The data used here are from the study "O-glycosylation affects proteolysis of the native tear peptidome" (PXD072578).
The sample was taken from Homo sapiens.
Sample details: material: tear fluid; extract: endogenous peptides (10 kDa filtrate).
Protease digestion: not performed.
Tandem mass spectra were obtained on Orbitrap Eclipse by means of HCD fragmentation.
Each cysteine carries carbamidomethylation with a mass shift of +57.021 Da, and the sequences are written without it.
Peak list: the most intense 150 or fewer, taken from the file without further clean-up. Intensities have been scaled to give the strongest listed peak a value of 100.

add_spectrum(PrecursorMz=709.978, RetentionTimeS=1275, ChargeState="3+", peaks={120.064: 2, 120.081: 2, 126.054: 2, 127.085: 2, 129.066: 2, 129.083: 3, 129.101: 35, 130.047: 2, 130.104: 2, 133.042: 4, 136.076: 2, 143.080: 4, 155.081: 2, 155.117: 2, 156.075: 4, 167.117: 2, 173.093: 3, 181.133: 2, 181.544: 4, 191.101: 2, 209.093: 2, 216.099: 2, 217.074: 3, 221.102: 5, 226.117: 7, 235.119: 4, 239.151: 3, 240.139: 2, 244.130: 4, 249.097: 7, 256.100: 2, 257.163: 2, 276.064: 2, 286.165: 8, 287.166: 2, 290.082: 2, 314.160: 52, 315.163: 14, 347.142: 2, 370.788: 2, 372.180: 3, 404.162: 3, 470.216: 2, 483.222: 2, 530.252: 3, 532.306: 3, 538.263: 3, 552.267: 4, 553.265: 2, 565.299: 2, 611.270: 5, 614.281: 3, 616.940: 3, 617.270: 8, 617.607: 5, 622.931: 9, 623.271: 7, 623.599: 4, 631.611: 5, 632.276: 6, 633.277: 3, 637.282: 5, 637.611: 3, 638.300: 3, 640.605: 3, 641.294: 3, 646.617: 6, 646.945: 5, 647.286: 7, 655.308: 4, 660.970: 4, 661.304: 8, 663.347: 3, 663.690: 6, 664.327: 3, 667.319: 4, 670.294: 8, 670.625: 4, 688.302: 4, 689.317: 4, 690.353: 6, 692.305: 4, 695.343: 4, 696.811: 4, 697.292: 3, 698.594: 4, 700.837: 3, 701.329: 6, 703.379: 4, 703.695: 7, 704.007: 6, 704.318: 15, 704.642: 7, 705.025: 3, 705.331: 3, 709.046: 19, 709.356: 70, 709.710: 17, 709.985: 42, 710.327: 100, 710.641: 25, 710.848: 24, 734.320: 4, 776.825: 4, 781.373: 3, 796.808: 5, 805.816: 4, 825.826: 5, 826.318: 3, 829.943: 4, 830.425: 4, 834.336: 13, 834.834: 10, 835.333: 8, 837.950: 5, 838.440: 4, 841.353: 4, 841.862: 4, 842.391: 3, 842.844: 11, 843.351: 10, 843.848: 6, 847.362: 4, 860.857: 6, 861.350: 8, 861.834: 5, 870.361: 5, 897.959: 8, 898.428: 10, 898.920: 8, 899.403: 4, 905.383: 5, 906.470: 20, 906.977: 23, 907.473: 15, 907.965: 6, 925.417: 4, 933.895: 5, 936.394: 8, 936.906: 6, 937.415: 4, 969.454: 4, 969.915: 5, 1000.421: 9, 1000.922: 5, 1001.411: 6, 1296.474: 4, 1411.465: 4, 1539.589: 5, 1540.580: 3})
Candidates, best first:
1. KQDSCRSQLCECDKAAAT (prob. 90%)
PTMs: only the fixed ones | Elemental formula: C81H138N28O33S3 | Backbone bonds with an ion: 9 of 17 | From protein: Phospholipase A2, membrane associated (PLA2G2A, P14555) | Protein positions: 99-116 | Species: Homo sapiens | Measured neutral mass: 2126.912 Da | Stretches of unproven order: D3-L9, K14-A15, A17-T18
Marked peaks: 120.081 = b2-H2O++; 129.083 = b2++; 133.042 = imm C(cam); 173.093 = y2-H2O+; 191.101 = y2+; 239.151 = b2-H2O+; 240.139 = b2-NH3+; 244.130 = y3-H2O+; 257.163 = b2+; 552.267 = b9++; 632.276 = b10++; 688.302 = b11-NH3++; 696.811 = b11++; 704.318 = p-NH3+++; 709.985 = p+++; 776.825 = b12++; 825.826 = b13-NH3++; 834.336 = b13++; 834.834 = b13++ M+1; 835.333 = b13++ M+2; 847.362 = y8-H2O+; 870.361 = y15-NH3++; 933.895 = b15++; 936.394 = y16++; 1000.421 = y17++; 1000.922 = y17++ M+1